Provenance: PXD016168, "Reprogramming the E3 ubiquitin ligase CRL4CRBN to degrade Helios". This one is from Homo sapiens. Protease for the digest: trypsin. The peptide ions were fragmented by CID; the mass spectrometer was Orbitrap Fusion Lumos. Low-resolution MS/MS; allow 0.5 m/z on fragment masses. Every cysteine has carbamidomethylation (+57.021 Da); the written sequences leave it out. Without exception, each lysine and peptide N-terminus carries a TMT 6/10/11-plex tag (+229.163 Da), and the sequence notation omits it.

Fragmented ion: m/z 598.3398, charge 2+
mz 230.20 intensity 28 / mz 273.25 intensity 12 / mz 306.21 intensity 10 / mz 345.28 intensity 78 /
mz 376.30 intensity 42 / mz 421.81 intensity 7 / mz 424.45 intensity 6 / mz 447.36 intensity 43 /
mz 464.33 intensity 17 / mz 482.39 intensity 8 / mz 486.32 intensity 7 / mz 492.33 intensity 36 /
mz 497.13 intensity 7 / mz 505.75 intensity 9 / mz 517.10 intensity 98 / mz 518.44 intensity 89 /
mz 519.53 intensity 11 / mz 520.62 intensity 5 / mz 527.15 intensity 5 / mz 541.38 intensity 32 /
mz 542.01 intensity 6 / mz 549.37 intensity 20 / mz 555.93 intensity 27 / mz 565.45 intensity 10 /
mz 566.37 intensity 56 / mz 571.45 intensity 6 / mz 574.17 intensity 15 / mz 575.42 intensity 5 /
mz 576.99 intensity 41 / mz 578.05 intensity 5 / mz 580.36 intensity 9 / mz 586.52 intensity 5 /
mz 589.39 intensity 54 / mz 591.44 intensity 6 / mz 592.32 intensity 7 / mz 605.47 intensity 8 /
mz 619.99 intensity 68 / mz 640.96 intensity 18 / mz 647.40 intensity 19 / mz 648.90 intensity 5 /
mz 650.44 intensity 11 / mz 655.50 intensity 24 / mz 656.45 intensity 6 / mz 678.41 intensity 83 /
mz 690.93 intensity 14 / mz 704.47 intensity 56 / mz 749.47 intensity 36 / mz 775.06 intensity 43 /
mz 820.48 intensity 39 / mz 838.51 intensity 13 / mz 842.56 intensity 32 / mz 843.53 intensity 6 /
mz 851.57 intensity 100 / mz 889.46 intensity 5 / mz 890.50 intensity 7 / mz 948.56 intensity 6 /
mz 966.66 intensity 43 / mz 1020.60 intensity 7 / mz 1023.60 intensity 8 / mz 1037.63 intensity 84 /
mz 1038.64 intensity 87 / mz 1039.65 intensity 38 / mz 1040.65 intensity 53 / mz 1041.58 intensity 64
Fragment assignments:
b1: 345.28
y1: 376.30
y2: 447.36
a2: 464.33
b2: 492.33
y3: 518.44
y3 iso1: 519.53
b3: 549.37
parent-H2O++: 589.39
y4: 647.40
a4: 650.44
b4: 678.41
y5: 704.47
b5: 749.47
b6: 820.48
y6: 851.57
Proposed peptide: DFGEAAK (prob. 99%)
Modifications: only the fixed ones | Molecular formula: C48[13C]8H88N10[15N]2O16 | Theoretical neutral mass: 1194.6650 Da | Error: +0.0 ppm | Share of listed intensity explained: 41% | Precursor neutral mass: 1194.665 Da